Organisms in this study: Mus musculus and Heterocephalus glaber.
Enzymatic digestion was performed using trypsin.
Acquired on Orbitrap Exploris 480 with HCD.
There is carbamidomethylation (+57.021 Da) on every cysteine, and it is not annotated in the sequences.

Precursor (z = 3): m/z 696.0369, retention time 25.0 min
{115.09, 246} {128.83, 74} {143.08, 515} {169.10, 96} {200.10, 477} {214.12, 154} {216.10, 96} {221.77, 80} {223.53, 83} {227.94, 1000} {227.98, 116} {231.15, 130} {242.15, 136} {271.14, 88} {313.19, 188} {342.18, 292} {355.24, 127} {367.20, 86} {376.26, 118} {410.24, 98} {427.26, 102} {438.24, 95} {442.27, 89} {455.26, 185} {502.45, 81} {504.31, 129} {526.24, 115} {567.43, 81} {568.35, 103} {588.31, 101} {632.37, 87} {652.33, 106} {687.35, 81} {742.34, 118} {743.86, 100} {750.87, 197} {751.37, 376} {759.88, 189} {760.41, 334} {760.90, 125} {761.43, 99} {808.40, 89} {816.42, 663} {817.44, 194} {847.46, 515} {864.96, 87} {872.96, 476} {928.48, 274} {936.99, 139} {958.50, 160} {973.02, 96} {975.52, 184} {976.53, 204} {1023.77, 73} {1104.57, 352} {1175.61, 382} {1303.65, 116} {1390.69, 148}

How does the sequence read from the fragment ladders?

The neutral mass calculated from the precursor m/z 696.0369 and charge 3+ is 2085.089 Da.

y ions, from the C-terminus, starting at water plus a proton (19.018):
y? 376.26: +357.24 = an unresolved gap
y? 504.31: +128.05 = Q
y? 632.37: +128.06 = Q
y? 847.46: +215.09 = a gap (could be N + T, or Q + S, in either order)
y? 975.52: +128.06 = Q
y? 1104.57: +129.05 = a gap consistent with E
y? 1175.61: +71.04 = A
y? 1390.69: +215.08 = a gap (could be N + T, or Q + S, in either order)
What is left from the last y ion to MH+: 695.41 = an unresolved gap

b series, N-terminal residue first, counted from a proton (1.007):
b2 143.08: +142.07 = a gap consistent with A + A
b3 214.12: +71.04 = A
b4 342.18: +128.06 = Q
b5 455.26: +113.08 = L/I
b6 568.35: +113.09 = L/I

From b 568.35, y 1390.69 and the neutral mass: 128.06 = Q

These steps get as far as [gap 142.07]AQLLQ[gap 215.08]A[gap 129.05]Q[gap 215.09]QQ[gap 357.24], leaving the gaps open. L = Leu or Ile.

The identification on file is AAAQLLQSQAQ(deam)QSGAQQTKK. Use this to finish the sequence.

Gap 142.07 -> AA (142.074)
Gap 215.08 -> SQ (215.091)
Gap 129.05 -> Q(deam) (129.043)
Gap 215.09 -> SGA (215.091)
Gap 357.24 -> TKK (357.238)
Peptide mass: 2085.081 Da (calculated).

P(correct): 0.98
Assignments:
816.42 y15++
143.08 b2
847.46 y8
200.10 int AQ
872.96 y16++
1175.61 y11
751.37 y14-NH3++
1104.57 y10
342.18 b4
928.48 y17-NH3++
115.09 a2
976.53 y9 iso1
750.87 y14-H2O++
759.88 y14++
313.19 int AQL
455.26 b5
975.52 y9
958.50 y9-NH3
214.12 b3
1390.69 y13
936.99 y17++
242.15 int QL
504.31 y4
355.24 int QLL
376.26 y3
1303.65 y12
652.33 y12++
568.35 b6
588.31 y11++
216.10 int QS
438.24 b5-NH3
271.14 int AAQ
632.37 y5